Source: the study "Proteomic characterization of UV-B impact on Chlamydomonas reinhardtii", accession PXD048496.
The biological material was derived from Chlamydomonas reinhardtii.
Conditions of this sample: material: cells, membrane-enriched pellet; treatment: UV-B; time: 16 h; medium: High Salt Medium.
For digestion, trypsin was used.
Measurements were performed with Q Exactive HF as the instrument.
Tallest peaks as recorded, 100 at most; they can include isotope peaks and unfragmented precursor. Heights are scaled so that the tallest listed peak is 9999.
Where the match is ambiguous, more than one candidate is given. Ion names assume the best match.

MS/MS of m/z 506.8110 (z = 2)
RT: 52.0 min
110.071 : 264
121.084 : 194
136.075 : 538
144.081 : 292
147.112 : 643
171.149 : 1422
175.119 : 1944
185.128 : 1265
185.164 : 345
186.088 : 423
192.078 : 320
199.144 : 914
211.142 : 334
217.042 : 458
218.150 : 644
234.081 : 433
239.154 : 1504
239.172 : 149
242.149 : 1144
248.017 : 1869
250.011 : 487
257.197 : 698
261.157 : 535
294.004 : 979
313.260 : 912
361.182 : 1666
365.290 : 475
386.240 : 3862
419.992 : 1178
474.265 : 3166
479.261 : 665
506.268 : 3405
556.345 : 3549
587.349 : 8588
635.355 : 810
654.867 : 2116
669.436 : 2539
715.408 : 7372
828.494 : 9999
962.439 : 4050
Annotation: y1 (175.12), b2 (185.13), int LQ (242.15), y3 (361.18), y4 (474.27), y5 (587.35), y6 (715.41), y7 (828.49)
Top candidate: ALLQLIGER
Certainty: 99%
PTMs: none | Elemental formula: C45H81N13O13 | Mass error: -0.2 ppm | Bonds covered: 6 of 8 | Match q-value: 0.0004 | Protein match: Uncharacterized protein (CHLRE_03g180300v5, A8IDE3) | Location: 681-689 | Neutral mass: 1011.607 Da | Residues the ladder does not order: A1-L2, G7-E8